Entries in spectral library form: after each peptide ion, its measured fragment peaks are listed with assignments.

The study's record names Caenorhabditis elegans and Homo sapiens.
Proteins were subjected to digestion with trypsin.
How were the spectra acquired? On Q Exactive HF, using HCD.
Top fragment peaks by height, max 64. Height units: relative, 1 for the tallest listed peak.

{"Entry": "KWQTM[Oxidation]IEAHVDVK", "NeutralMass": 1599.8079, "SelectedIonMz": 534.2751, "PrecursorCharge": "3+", "moz": [120.081,129.065,129.102,130.065,130.086,132.080,139.086,143.118,147.076,147.112,159.077,159.091,169.133,170.059,175.119,187.086,197.128,198.086,204.113,209.103,212.102,221.342,228.170,233.132,237.133,240.097,246.180,258.155,261.126,270.160,288.201,298.117,298.153,303.652,315.144,315.181,322.153,329.182,334.151,338.182,352.161,360.122,361.206,423.192,443.242,460.274,475.251,477.245,544.284,552.236,597.331,627.276,661.325,662.331,668.371,678.323,691.331,740.355,743.372,797.409,807.368,809.401,910.496,960.437], "rel": [0.26,0.12,1.00,0.07,0.37,0.04,0.05,0.08,0.06,0.56,0.05,0.35,0.08,0.14,0.12,0.05,0.05,0.07,0.06,0.12,0.06,0.05,0.08,0.15,0.05,0.12,0.68,0.06,0.08,0.06,0.06,0.06,0.12,0.09,0.05,0.04,0.05,0.06,0.06,0.07,0.14,0.05,0.06,0.12,0.05,0.08,0.06,0.06,0.06,0.06,0.08,0.06,0.04,0.05,0.10,0.07,0.06,0.07,0.08,0.09,0.06,0.09,0.05,0.04], "label": ["","","y1-H2O","","y1-NH3","","","","","y1","","immonium W","","","","","","","","","","","y2-H2O","","","","y2","","","","","","b2-NH3","","","b2","","","","","int. HVD","","y3","","b3","y4","","","b4","","y5","","","","y6","b11++","b5","","","y7","","","y8",""]}
Confidence: very high

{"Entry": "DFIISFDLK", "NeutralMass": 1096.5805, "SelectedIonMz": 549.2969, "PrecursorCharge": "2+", "moz": [84.044,84.081,86.096,86.102,97.980,110.071,120.080,125.850,129.102,130.086,136.076,144.472,147.113,167.555,175.087,199.180,200.315,235.107,237.125,245.093,260.197,263.102,303.658,350.134,376.183,463.216,522.292,559.284,609.324,722.406,835.496], "rel": [0.08,0.08,1.00,0.09,0.06,0.08,0.20,0.07,0.16,0.06,0.06,0.05,0.15,0.07,0.08,0.15,0.06,0.94,0.08,0.05,0.23,0.39,0.47,0.20,0.08,0.07,0.08,0.05,0.17,0.20,0.09], "label": ["","immonium K-NH3","immonium L/I","","","","immonium F","","y1-H2O","y1-NH3","","","y1","","","","","a2","","b2-H2O","y2","b2","","int. SFD","b3","int. ISFD","y4","","y5","y6","y7"]}
Confidence: very high

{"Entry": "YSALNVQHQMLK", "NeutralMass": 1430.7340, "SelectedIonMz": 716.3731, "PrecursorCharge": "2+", "moz": [110.071,129.102,130.086,136.064,136.075,136.086,147.112,157.097,157.133,175.119,185.128,199.144,222.030,223.107,228.135,233.092,237.133,251.102,254.160,256.165,260.197,266.125,272.160,299.170,299.212,303.656,304.128,322.139,327.238,328.242,350.218,355.233,356.236,359.266,360.269,391.239,426.306,427.310,454.302,455.303,456.306,458.331,459.339,460.340,468.317,469.322,470.324,502.272,519.295,549.270,551.293,569.395,656.354,738.344,767.396,784.420,882.461,883.483,997.522,998.540,1084.545,1110.628,1179.596,1181.639], "rel": [0.16,0.41,0.21,0.08,0.67,0.08,0.43,0.09,0.14,0.14,0.07,0.10,0.07,0.20,0.12,0.55,0.13,0.20,0.16,0.59,0.40,0.11,0.08,0.09,0.07,0.11,0.70,0.15,0.14,0.14,0.08,0.60,1.00,0.17,0.26,0.10,0.08,0.15,0.24,0.51,0.58,0.07,0.11,0.12,0.09,0.11,0.20,0.07,0.09,0.07,0.07,0.16,0.21,0.09,0.10,0.17,0.12,0.15,0.30,0.07,0.08,0.08,0.14,0.08], "label": ["immonium H","y1-H2O","y1-NH3","","immonium Y","","y1","","","","","","","a2","","b2-H2O","","b2","","","y2","","int. SAL","int. ALN","","","b3-H2O","b3","","","","","","","","y3","","","","","","","","","","","","y4-NH3","y4","b5","","","y5","","","y6","","y7","y8","","","","","y10"]}
Confidence: very high

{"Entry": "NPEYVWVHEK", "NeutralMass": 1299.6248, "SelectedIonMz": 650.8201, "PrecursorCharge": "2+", "moz": [102.055,110.071,120.080,129.066,129.102,130.086,136.075,147.112,159.091,172.071,175.118,184.107,186.087,195.076,199.107,212.102,213.033,221.128,221.293,227.102,235.118,237.133,243.135,251.101,258.144,260.195,265.118,267.109,268.166,274.186,276.154,282.109,293.112,303.629,303.670,306.107,307.091,324.118,331.175,341.144,346.149,354.127,361.241,390.164,400.147,413.214,414.212,432.279,487.181,512.281,545.363,698.361,710.392,738.281,750.381,756.295,797.426,814.390,940.417,960.496,1005.438,1023.459,1089.539,1163.582], "rel": [0.12,1.00,0.11,0.05,0.35,0.23,0.25,0.40,0.16,0.07,0.08,0.12,0.05,0.30,0.23,0.33,0.08,0.06,0.05,0.36,0.29,0.07,0.06,0.09,0.12,0.10,0.05,0.19,0.05,0.09,0.12,0.05,0.05,0.09,0.07,0.12,0.10,0.18,0.05,0.18,0.12,0.07,0.07,0.12,0.07,0.43,0.06,0.05,0.06,0.20,0.05,0.34,0.11,0.07,0.08,0.05,0.18,0.06,0.07,0.19,0.07,0.07,0.10,0.06], "label": ["immonium E","immonium H","","","y1-H2O","y1-NH3","immonium Y","y1","immonium W","","","a2","","b2-NH3","int. PE-CO","b2","","","","int. PE","","int. VH","","","y2-H2O","","int. EY-CO","int. HE","","","y2","","int. EY","","","","","b3-NH3","","b3","","","","int. PEY","","y3","","","b4-NH3","y4","","y5","","","","","y6","","","y7","","","y8",""]}
Confidence: very high

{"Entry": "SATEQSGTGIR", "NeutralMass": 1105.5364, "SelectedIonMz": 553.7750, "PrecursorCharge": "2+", "moz": [84.044,84.081,86.096,87.388,101.071,102.054,112.086,115.087,116.070,129.113,131.081,136.075,138.322,154.799,157.108,158.092,159.076,175.119,185.092,197.129,203.102,206.092,213.086,214.117,215.103,215.138,216.097,231.096,240.098,242.112,244.870,254.390,258.108,260.124,265.119,279.154,303.662,321.154,322.158,338.182,339.184,345.224,353.144,359.157,360.194,371.156,416.309,422.206,423.205,433.186,503.291,508.279,509.289,510.300,518.280,535.303,536.287,572.315,590.323,701.364,718.384,771.089,847.422,948.471], "rel": [0.12,0.04,0.08,0.04,0.07,0.05,0.09,0.05,0.04,0.05,0.39,0.34,0.09,0.04,0.06,0.24,0.28,1.00,0.05,0.05,0.14,0.10,0.04,0.04,0.04,0.10,0.05,0.12,0.04,0.16,0.04,0.04,0.05,0.09,0.06,0.06,0.10,0.34,0.55,0.06,0.08,0.06,0.05,0.04,0.04,0.08,0.04,0.05,0.15,0.05,0.15,0.05,0.35,0.04,0.08,0.47,0.40,0.04,0.37,0.07,0.34,0.04,0.14,0.11], "label": ["immonium E-H2O","","immonium L/I","","immonium Q","immonium E","immonium R-NH3","","","immonium R","a2","","","","y1-H2O","y1-NH3","b2","y1","","","int. TE-CO","","int. TE-H2O","","","","int. QS","int. TE","int. EQ-H2O","b3-H2O","","","int. EQ","b3","","","","","","","","y3","","int. TEQ","","b4-H2O","","","","","y5","","","","","","","y6-H2O","y6","","y7","","y8","y9"]}
Confidence: very high

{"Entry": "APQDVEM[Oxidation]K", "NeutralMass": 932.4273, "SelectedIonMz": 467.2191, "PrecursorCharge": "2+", "moz": [70.065,70.069,72.081,74.060,84.044,84.081,86.096,87.380,88.039,101.071,101.107,102.055,110.071,112.051,115.087,129.066,129.102,130.086,136.039,136.076,141.102,144.446,147.112,154.050,157.061,169.097,171.077,173.128,174.055,175.072,175.119,198.123,200.037,204.133,207.113,212.140,215.103,216.135,221.521,226.117,230.149,234.144,235.107,253.095,277.086,284.171,294.147,297.157,303.633,341.145,341.185,399.702,405.181,423.189,431.700,458.263,522.257,569.249,573.285,637.285,684.333,701.345,748.320,765.342], "rel": [1.00,0.03,0.26,0.05,0.16,0.31,0.11,0.02,0.03,0.20,0.02,0.06,0.13,0.06,0.07,0.05,0.35,0.14,0.03,0.07,0.40,0.02,0.29,0.04,0.03,0.18,0.04,0.04,0.03,0.03,0.08,0.06,0.03,0.04,0.08,0.02,0.02,0.05,0.04,0.14,0.12,0.18,0.05,0.02,0.03,0.03,0.14,0.03,0.06,0.07,0.04,0.04,0.04,0.05,0.05,0.02,0.04,0.04,0.07,0.10,0.05,0.04,0.06,0.04], "label": ["immonium P","","immonium V","","immonium E-H2O","immonium K-NH3","","","immonium D","immonium Q","immonium K","immonium E","","","","","y1-H2O","y1-NH3","","","a2","","y1","","","b2","","","","","","int. PQ-CO","","","","","int. DV","","","int. PQ","y2-CH4SO","","","","int. EM[Oxidation]","","y2","b3","","int. PQD","","y7-CH4SO++","y3-H2O","y3","y7++","y4-CH4SO","y4","","y5-CH4SO","y5","","y6-CH4SO","y6-NH3","y6"]}
Confidence: very high